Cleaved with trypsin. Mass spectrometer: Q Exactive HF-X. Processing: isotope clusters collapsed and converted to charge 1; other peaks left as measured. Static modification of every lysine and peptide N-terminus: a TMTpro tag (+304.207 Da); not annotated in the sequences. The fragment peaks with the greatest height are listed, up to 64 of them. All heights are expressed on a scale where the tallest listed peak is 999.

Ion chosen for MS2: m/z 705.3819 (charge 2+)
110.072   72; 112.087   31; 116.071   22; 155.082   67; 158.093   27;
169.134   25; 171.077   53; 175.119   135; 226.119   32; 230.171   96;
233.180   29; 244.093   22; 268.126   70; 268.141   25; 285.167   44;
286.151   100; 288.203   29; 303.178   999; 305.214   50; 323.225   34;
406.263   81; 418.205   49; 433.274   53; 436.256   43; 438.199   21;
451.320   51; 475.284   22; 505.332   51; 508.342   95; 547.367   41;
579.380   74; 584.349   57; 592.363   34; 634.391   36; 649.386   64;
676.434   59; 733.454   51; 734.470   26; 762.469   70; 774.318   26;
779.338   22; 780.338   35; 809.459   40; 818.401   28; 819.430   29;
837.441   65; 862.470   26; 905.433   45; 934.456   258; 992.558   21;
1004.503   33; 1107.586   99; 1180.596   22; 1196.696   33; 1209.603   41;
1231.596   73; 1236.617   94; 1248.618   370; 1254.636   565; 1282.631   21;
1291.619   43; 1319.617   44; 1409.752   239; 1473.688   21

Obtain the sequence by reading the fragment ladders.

From precursor m/z 705.3819 and charge 2+, the neutral mass comes to 1408.749 Da.

y series (read from the C-terminus; start 19.018, water plus a proton):
y1 175.119: +156.101 = R
y2 303.178: +128.059 = Q
y3 418.205: +115.027 = D
y ion 818.401: +400.196 = residues not identified by this step
y ion 905.433: +87.032 = S
y ion 1004.503: +99.070 = V
Subtracting the last y ion from MH+: 405.25 = T with the terminal +304.21

b ladder from the N-terminus, baseline proton = 1.007:
b1 406.263: +405.256 = T with the terminal +304.21
b2 505.332: +99.069 = V
b3 592.363: +87.031 = S
b4 649.386: +57.023 = G
b5 762.469: +113.083 = L/I
b7 992.558: +230.089 = a gap, perhaps E + T, or M + V
b8 1107.586: +115.028 = D
Remaining mass between the last b ion and MH+ - H2O: 284.16 = a gap, perhaps Q + R

Together the steps give TVSGL{230.089}DQR, with each open stretch written as its mass. Mass does not tell L from I, so L stands for either.

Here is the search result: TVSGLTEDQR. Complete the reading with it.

230.089 Da is TE, whose residues add up to 230.090.
Its calculated mass is 1408.748 Da, and the precursor gives 1408.749.

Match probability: 0.99
Fragment annotation: 112.09 immonium R-NH3; 158.09 y_1-NH3; 175.12 y_1; 285.17 y_2-H2O; 286.15 y_2-NH3; 303.18 y_2; 305.21 cleaved tag; 406.26 b_1; 418.21 y_3; 505.33 b_2; 592.36 b_3; 649.39 b_4; 734.47 a_5; 762.47 b_5; 818.40 y_7; 905.43 y_8; 992.56 b_7; 1004.50 y_9; 1107.59 b_8; 1409.75 p